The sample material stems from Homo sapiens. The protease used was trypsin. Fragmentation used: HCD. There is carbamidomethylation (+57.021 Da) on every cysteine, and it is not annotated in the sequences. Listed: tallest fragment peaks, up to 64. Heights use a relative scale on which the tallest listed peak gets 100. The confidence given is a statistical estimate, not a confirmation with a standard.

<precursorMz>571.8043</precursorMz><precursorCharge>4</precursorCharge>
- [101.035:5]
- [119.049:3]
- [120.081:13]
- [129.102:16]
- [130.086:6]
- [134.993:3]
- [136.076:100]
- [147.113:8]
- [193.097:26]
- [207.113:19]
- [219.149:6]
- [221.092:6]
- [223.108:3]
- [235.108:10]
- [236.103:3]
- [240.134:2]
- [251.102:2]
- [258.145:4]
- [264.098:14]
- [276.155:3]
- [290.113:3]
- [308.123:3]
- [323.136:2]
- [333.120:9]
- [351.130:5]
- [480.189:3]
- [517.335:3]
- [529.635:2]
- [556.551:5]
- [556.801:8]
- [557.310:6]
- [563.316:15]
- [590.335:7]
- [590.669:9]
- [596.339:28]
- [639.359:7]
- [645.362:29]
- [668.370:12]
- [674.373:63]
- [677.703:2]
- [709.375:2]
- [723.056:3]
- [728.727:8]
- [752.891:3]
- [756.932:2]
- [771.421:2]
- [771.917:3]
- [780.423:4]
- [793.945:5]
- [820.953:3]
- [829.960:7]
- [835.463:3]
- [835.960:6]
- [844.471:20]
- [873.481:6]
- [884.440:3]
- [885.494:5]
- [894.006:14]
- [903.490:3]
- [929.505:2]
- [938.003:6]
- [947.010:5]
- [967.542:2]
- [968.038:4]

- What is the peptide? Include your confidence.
  (carb)-GYSFVTTAEREIVRDIKEK
Reliability: confident, 99%

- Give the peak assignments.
  147.113 (y1) | 276.155 (y2) | 517.335 (y4) | 793.945 (y13++) | 529.635 (y13+++) | 844.471 (y14++) | 563.316 (y14+++) | 894.006 (y15++) | 596.339 (y15+++) | 967.542 (y16++) | 645.362 (y16+++) | 674.373 (y17+++) | 728.727 (y18+++) | 101.035 (b1) | 264.098 (b2) | 351.130 (b3) | 884.440 (b15++) | 129.102 (y1-H2O) | 130.086 (y1-NH3) | 258.145 (y2-H2O) | 835.463 (y14-H2O++) | 835.960 (y14-NH3++) | 885.494 (y15-NH3++) | 333.120 (b3-H2O) | 480.189 (b4-H2O) | 236.103 (a2) | 323.136 (a3) | 207.113 (internal SF-CO) | 223.108 (internal YS-CO) | 235.108 (internal SF) | 251.102 (internal YS) | 120.081 (imm F) | 136.076 (imm Y) | 968.038 (y16++ 13C)

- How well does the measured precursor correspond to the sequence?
  Theory gives m/z 571.8038; the error is then +1.0 ppm.

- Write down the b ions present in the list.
  b1, b2, b3 and b15.

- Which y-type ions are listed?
  y1, y2, y4, y13, y14, y15, y16, y17 and y18.